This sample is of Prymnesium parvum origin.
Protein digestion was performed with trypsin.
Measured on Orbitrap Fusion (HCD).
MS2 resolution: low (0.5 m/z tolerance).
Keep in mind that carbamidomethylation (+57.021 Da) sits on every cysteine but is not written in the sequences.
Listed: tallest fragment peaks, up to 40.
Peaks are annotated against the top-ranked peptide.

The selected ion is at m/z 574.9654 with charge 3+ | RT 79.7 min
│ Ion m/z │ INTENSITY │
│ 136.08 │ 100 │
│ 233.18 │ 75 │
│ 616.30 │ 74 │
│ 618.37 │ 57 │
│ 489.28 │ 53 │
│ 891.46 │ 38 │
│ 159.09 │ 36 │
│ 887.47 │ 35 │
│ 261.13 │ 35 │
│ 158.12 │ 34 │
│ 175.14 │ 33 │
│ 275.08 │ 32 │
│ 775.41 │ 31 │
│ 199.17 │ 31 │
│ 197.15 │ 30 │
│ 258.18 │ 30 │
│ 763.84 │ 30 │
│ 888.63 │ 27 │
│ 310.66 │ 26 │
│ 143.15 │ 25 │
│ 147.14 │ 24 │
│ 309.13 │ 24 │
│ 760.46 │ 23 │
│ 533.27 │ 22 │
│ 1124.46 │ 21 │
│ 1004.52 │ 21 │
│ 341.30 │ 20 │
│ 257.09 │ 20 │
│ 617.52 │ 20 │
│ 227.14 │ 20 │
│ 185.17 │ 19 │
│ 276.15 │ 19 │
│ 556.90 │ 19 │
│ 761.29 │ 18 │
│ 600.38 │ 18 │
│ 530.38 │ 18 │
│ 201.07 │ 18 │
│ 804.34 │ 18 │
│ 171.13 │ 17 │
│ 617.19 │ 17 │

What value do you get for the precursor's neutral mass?
It comes to 1721.874 Da, via (m/z − 1.00728) × 3.

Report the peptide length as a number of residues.
17 residues in total.

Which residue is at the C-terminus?
R, arginine.

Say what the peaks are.
| m/z | ion |
|---|---|
| 159.09 | immonium W |
| 171.13 | b4^2+ |
| 175.14 | y1 |
| 197.15 | b2 |
| 341.30 | b4 |
| 489.28 | y5 |
| 600.38 | y6-H2O |
| 618.37 | y6 |
| 763.84 | y15^2+ |
| 804.34 | y7 |
| 891.46 | y8 |
| 1004.52 | y9 |

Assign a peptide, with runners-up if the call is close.
- VPGSGIHALSWEGGSLR, high

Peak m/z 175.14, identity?
Ion y1 is the peak at m/z 175.14: the last residue (R), charge 1+.

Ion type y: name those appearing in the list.
y1, y5, y6, y7, y8, y9 and y15.

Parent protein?
Anaphase-promoting complex subunit 4 WD40 domain-containing protein (AB1Y20_016554, A0AB34IA41), residues 299 to 315.

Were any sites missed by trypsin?
There are none.